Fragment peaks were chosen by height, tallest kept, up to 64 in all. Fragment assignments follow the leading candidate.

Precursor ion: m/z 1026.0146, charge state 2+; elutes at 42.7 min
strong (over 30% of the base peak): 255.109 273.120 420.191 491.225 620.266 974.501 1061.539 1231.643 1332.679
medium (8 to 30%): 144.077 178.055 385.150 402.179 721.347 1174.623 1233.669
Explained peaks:
721.347: y5
974.501: y8 +PGV
1061.539: y9 +S
1174.623: y10 +L
1231.643: y11 +G
1332.679: y12 +T
273.120: b2 +(+57.02)-NT
420.191: b3 +F
491.225: b4 +A
620.266: b5 +E
255.109: b2-H2O
402.179: b3-H2O
144.077: a1
Assignment: (+57.02)-NTFAEVTGLSPGVTYYFK
Confidence in the match: 75%
Precursor neutral mass: 2050.015 Da

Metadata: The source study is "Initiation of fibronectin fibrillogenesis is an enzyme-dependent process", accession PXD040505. The sample is from Homo sapiens. Digestion was done with trypsin. Spectra were acquired by HCD fragmentation.